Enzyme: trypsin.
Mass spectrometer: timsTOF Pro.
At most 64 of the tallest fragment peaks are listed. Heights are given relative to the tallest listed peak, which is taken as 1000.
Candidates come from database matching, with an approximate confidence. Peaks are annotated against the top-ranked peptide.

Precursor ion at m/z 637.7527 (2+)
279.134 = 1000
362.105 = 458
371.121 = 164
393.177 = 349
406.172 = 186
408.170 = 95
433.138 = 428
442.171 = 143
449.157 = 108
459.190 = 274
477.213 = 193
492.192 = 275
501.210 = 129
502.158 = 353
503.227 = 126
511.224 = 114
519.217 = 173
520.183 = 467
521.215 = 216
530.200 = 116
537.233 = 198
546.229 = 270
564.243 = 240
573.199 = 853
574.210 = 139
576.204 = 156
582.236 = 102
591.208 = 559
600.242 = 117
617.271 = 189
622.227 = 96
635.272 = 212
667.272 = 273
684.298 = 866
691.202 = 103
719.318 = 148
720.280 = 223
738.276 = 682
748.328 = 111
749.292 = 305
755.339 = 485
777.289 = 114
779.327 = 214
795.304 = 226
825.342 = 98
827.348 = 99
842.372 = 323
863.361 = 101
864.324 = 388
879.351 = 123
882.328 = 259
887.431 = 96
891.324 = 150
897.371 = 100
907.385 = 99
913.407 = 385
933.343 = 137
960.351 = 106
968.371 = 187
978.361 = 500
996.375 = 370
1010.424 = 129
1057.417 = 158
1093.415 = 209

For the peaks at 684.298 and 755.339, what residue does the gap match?
The gap is 71.041, which matches alanine (A), residue mass 71.037.

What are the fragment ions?
y2 +PY (279.134), y3 +N (393.177), y5 +GS (537.233), y6 +F (684.298), y7 +A (755.339), y8 +S (842.372), y9 +A (913.407), b3 +DDM (362.105), b4 +A (433.138), b6 +SA (591.208), b7 +F (738.276), b8 +G (795.304), b9 +S (882.328), b10 +N (996.375), b11 +P (1093.415), y5-18 (519.217), y6-17 (667.272), y8-17 (825.342), b5-18 (502.158), b6-18 (573.199), b8-18 (777.289), b9-18 (864.324), b10-18 (978.361), internal FGSN (406.172)

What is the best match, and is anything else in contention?
DDMASAFGSNPY
Confidence in the match: 0.99

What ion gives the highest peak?
What appears at m/z 279.134 is y2, namely the last 2 residues (PY), charge 1+.